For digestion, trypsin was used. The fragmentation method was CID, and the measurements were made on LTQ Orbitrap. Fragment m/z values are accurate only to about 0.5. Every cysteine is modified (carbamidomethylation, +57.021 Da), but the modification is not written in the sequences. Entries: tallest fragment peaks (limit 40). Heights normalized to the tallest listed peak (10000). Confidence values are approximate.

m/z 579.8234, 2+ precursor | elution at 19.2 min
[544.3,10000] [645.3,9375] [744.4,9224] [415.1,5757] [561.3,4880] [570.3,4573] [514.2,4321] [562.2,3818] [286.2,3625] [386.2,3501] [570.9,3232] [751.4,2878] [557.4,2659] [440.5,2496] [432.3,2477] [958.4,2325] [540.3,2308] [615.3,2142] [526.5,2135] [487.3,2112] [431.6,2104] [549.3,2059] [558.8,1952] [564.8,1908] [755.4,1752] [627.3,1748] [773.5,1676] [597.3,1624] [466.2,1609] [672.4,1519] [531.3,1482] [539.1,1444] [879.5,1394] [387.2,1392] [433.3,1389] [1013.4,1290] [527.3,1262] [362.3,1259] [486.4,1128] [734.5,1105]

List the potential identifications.
1. VTDVVTGTPAAK | 99%

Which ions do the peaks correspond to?
386.2 is y4; 487.3 is y5; 544.3 is y6; 645.3 is y7; 744.4 is y8; 958.4 is y10; 415.1 is b4; 514.2 is b5; 615.3 is b6; 672.4 is b7; 773.5 is b8; 627.3 is y7-H2O; 597.3 is b6-H2O; 755.4 is b8-H2O; 486.4 is a5; 570.9 is parent-H2O^2

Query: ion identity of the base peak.
The peak at m/z 544.3 is the ion y6, which here means the last 6 residues (GTPAAK), charge 1+.